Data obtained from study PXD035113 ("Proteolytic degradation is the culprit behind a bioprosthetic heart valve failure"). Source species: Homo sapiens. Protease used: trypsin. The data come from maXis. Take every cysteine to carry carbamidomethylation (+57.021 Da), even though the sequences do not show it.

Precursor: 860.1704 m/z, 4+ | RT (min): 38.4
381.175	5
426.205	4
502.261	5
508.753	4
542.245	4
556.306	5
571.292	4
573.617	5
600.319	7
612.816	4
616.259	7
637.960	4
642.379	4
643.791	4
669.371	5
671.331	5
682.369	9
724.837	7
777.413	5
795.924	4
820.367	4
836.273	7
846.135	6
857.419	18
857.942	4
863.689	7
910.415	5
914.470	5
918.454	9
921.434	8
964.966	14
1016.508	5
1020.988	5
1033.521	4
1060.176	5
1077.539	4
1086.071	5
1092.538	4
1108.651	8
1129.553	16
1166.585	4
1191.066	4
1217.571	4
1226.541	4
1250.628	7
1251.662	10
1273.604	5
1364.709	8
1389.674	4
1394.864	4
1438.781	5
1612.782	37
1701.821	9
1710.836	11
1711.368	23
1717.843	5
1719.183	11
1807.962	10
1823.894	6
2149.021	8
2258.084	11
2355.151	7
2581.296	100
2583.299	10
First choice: [-17.0265]-QTNVLM[+15.9949]HFPLSLESQTPSSDPLSCQFLHPK
Match probability: 0.90
Close rivals: none
Modified residues: cyclisation to pyroglutamate on the N-terminus and oxidation on M6 | Cleavages seen: 8 of 29 | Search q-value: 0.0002
Explained peaks:
381.175	5 (?)
426.205	4 (b4)
502.261	5 (?)
508.753	4 (y8^2)
542.245	4 (?)
556.306	5 (?)
571.292	4 (?)
573.617	5 (?)
600.319	7 (?)
612.816	4 (?)
616.259	7 (?)
637.960	4 (?)
642.379	4 (?)
643.791	4 (?)
669.371	5 (?)
671.331	5 (y11^2)
682.369	9 (?)
724.837	7 (?)
777.413	5 (?)
795.924	4 (?)
820.367	4 (?)
836.273	7 (?)
846.135	6 (?)
857.419	18 (y15^2)
857.942	4 (?)
863.689	7 (?)
910.415	5 (?)
914.470	5 (?)
918.454	9 (?)
921.434	8 (y16^2)
964.966	14 (y17^2)
1016.508	5 (y8)
1020.988	5 (y18-17^2)
1033.521	4 (?)
1060.176	5 (?)
1077.539	4 (?)
1086.071	5 (?)
1092.538	4 (?)
1108.651	8 (?)
1129.553	16 (y20^2)
1166.585	4 (?)
1191.066	4 (?)
1217.571	4 (?)
1226.541	4 (?)
1250.628	7 (?)
1251.662	10 (?)
1273.604	5 (?)
1364.709	8 (?)
1389.674	4 (?)
1394.864	4 (?)
1438.781	5 (?)
1612.782	37 (y14)
1701.821	9 (?)
1710.836	11 (?)
1711.368	23 (?)
1717.843	5 (?)
1719.183	11 (?)
1807.962	10 (?)
1823.894	6 (y16-18)
2149.021	8 (?)
2258.084	11 (y20)
2355.151	7 (?)
2581.296	100 (?)
2583.299	10 (?)